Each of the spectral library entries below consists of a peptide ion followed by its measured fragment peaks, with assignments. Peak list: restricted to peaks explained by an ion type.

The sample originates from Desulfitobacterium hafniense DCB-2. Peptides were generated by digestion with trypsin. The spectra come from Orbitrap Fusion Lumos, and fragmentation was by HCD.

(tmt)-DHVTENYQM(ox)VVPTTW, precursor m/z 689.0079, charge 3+
463.236	100 (b6 2+)
544.769	64 (b7 2+)
482.260	56 (b2)
205.099	56 (y1)
925.464	53 (b6)
306.147	53 (y2)
608.798	51 (b8 2+)
581.330	51 (b3)
181.099	40 (PT-H2O internal)
1088.529	38 (b7)
282.147	34 (PTT-H2O internal)
136.077	30 (Imm-Y)
811.421	30 (b5)
406.215	23 (b5 2+)
345.200	22 (b1)
230.172	22 (tag ion)
504.250	21 (y4)
682.378	21 (b4)
159.093	19 (Imm-W)
682.317	19 (b9 2+)
600.286	18 (b8-NH3 2+)
171.114	16 (PT-CO internal)
341.693	15 (b4 2+)
332.687	14 (b4-H2O 2+)
288.137	14 (y2-H2O)
1060.533	14 (a7)
553.334	14 (a3)
1216.589	14 (b8)
397.209	13 (b5-H2O 2+)
454.265	13 (a2)
185.094	13 (TT-H2O internal)
199.109	12 (PT internal)
454.231	12 (b6-H2O 2+)
276.104	11 (QM(ox) internal)
345.143	9 (TEN internal)
292.132	9 (YQ internal)
203.104	9 (TT internal)
599.792	9 (b8-H2O 2+)
673.807	8 (b9-NH3 2+)
664.367	8 (b4-H2O)
300.158	8 (PTT internal)
231.100	7 (TE internal)
535.763	7 (b7-H2O 2+)
101.072	7 (Imm-Q)
673.311	7 (b9-H2O 2+)
897.469	7 (a6)
Confidence: near certain